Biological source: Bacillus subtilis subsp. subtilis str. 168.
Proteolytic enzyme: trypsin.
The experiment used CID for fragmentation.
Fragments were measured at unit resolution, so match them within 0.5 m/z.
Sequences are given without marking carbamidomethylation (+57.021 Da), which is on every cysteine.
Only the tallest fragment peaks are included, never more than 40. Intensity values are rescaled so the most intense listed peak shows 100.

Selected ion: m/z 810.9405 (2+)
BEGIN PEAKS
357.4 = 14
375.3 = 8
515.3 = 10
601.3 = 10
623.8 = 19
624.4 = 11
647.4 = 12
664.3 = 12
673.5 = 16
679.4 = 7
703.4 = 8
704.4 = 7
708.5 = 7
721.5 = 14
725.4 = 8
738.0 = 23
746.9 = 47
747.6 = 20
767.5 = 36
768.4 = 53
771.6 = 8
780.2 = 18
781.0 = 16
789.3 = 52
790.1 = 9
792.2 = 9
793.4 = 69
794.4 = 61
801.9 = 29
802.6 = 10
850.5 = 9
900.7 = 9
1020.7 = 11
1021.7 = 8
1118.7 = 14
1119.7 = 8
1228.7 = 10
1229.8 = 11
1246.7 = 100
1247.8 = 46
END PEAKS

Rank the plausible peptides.
KFVPEGIEGRTPYK [secure]

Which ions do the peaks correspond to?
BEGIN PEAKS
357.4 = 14 b3-H2O
375.3 = 8 b3
515.3 = 10 ?
601.3 = 10 b5
623.8 = 19 y11++
624.4 = 11 ?
647.4 = 12 ?
664.3 = 12 y5
673.5 = 16 y12++
679.4 = 7 ?
703.4 = 8 y6-H2O
704.4 = 7 ?
708.5 = 7 ?
721.5 = 14 y6
725.4 = 8 ?
738.0 = 23 b13++ or y13-H2O++
746.9 = 47 y13++
747.6 = 20 ?
767.5 = 36 ?
768.4 = 53 ?
771.6 = 8 b7
780.2 = 18 ?
781.0 = 16 ?
789.3 = 52 ?
790.1 = 9 ?
792.2 = 9 ?
793.4 = 69 ?
794.4 = 61 ?
801.9 = 29 prec-H2O++
802.6 = 10 ?
850.5 = 9 y7
900.7 = 9 b8
1020.7 = 11 y9
1021.7 = 8 y9 isotope
1118.7 = 14 ?
1119.7 = 8 ?
1228.7 = 10 y11-H2O
1229.8 = 11 y11-NH3
1246.7 = 100 y11
1247.8 = 46 y11 isotope
END PEAKS